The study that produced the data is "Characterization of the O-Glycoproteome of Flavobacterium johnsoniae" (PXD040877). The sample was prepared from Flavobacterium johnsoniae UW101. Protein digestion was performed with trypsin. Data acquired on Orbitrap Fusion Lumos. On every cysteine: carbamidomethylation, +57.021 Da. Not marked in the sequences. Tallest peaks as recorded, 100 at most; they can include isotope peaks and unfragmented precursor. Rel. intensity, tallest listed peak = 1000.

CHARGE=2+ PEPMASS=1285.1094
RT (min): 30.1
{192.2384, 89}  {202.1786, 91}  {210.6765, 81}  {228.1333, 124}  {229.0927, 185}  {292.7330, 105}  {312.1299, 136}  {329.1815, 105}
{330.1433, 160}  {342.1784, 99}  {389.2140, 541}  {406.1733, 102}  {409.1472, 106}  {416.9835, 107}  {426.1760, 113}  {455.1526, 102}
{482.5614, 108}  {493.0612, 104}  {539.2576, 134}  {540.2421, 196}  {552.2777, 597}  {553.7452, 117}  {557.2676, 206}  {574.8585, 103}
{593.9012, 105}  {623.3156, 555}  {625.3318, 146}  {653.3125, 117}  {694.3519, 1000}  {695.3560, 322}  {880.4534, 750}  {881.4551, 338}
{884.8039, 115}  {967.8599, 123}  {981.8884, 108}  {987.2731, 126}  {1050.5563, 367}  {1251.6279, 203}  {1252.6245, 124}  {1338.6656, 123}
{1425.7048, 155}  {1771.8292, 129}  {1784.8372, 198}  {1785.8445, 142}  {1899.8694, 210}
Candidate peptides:
1. INNNTIDGGGSTSSSNGISVAAYGNAK	0.99
Modified residues: none; Elemental formula: C104H169N33O43; Calculated monoisotopic mass: 2568.2052 Da; Precursor error: -0.4 ppm; Explained intensity: 76%; Bond coverage: 14 of 26; Organism: Flavobacterium johnsoniae; Precursor neutral mass: 2568.204 Da
Peak identities: 389.2140 -> y4, 552.2777 -> y5, 623.3156 -> y6, 694.3519 -> y7, 880.4534 -> y9, 1050.5563 -> y11, 1251.6279 -> y13, 1338.6656 -> y14, 1425.7048 -> y15, 1784.8372 -> y20, 1899.8694 -> y21, 228.1333 -> b2, 342.1784 -> b3, 557.2676 -> b5, 539.2576 -> b5-H2O, 540.2421 -> b5-NH3, 229.0927 -> int. NN, 312.1299 -> int. NNT-H2O, 329.1815 -> int. NTI, 330.1433 -> int. NNT, 406.1733 -> int. AYGN, 695.3560 -> y7+i, 881.4551 -> y9+i, 1252.6245 -> y13+i, 1785.8445 -> y20+i